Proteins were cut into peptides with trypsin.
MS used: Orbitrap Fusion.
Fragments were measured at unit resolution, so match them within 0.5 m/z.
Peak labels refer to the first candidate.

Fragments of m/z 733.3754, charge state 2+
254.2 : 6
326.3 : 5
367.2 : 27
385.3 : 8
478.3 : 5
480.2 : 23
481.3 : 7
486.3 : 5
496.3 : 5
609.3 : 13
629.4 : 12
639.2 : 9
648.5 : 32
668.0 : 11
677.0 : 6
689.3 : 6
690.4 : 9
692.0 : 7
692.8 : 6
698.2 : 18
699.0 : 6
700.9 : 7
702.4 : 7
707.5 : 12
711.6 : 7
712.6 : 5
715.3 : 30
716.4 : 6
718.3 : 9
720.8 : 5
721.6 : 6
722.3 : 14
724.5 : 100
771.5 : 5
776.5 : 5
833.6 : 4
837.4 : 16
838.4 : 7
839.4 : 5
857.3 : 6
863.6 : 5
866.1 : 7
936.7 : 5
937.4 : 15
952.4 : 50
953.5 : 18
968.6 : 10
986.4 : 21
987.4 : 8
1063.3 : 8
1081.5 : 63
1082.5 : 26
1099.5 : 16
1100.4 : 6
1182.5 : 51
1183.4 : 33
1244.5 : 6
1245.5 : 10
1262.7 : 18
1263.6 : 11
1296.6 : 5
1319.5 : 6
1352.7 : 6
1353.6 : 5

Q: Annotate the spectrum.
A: 367.2 = y3 or b4-H2O, 385.3 = b4, 480.2 = y4, 481.3 = y4 isotope, 486.3 = a5, 496.3 = b5-H2O, 609.3 = y5, 629.4 = b6, 639.2 = y11-H2O(2+), 648.5 = y11(2+), 668.0 = y12-H2O(2+), 677.0 = y12(2+), 722.3 = y6, 724.5 = p-H2O(2+), 837.4 = y7, 838.4 = y7 isotope, 857.3 = b8, 952.4 = y8, 953.5 = y8 isotope, 968.6 = b9-H2O, 986.4 = b9, 987.4 = b9 isotope, 1081.5 = y9, 1082.5 = y9 isotope, 1099.5 = b10, 1100.4 = b10 isotope, 1182.5 = y10, 1183.4 = y10 isotope, 1244.5 = b11-H2O, 1262.7 = b11, 1263.6 = b11 isotope, 1319.5 = b12, 1352.7 = y12, 1353.6 = y12 isotope

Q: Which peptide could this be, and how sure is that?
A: LGLTEDDLELYGK
Estimated probability: 0.99